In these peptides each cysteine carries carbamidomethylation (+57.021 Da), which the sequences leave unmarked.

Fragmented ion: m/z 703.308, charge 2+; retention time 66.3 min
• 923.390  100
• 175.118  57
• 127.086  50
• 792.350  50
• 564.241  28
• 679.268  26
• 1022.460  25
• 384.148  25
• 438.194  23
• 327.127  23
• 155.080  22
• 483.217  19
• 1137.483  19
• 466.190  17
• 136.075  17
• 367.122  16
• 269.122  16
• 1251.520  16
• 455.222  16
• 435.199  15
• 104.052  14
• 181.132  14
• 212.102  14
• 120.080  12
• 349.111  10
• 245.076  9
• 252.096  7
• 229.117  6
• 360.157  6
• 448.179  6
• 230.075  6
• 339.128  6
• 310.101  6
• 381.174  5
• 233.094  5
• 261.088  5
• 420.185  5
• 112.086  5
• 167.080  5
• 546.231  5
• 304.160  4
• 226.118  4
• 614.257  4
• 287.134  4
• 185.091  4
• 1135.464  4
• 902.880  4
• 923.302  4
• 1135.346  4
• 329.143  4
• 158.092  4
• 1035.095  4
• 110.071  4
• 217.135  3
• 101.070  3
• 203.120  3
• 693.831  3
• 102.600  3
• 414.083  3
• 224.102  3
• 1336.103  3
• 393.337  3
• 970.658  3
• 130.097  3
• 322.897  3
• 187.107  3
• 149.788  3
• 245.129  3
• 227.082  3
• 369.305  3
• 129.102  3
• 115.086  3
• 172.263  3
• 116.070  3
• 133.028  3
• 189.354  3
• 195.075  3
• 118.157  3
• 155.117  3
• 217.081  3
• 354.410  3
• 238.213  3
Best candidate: GPNDVMLDEMER, almost certain, 99%
Modifications: none
Theoretical neutral mass: 1404.6014 Da
Explained intensity: 75%
Organism: Brugia malayi
Order not shown by the fragments: G1-P2
Fragment matches: Imm-M at 104.052, Imm-R-17 at 112.086, a2 at 127.086, b2 at 155.080, y1-17 at 158.092, y1 at 175.118, int(PN) at 212.102, int(DE-28) at 217.081, int(ML-28) at 217.135, int(LD) at 229.117, int(ND) at 230.075, int(EM-28) at 233.094, int(DE) at 245.076, int(ML) at 245.129, b3-17 at 252.096, int(EM) at 261.088, b3 at 269.122, y2-17 at 287.134, y2 at 304.160, int(PND) at 327.127, int(NDV) at 329.143, int(MLD) at 360.157, b4-17 at 367.122, b4 at 384.148, y3 at 435.199, a5 at 455.222, b5-17 at 466.190, b5 at 483.217, y4-18 at 546.231, y4 at 564.241, b6 at 614.257, y5 at 679.268, y6 at 792.350, y7 at 923.390, y8 at 1022.460, y9 at 1137.483, y10 at 1251.520

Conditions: Sample origin: Brugia malayi. Worm lysis in SDS/DTT, FASP trypsin digestion, optional Fbs1-GYR N-glycopeptide enrichment, PNGase F deglycosylation in 18O water; nanoLC C18 (Aurora 25 cm) 180 min gradient, Q Exactive, top-10 stepped-energy HCD, technical triplicates. The sample: material: whole worms; time: adult female; treatment: PNGase F deglycosylation in 18O water; extract: total tryptic peptides (no enrichment). Digestion protease: trypsin. Acquisition details: instrument Q Exactive, fragmentation HCD.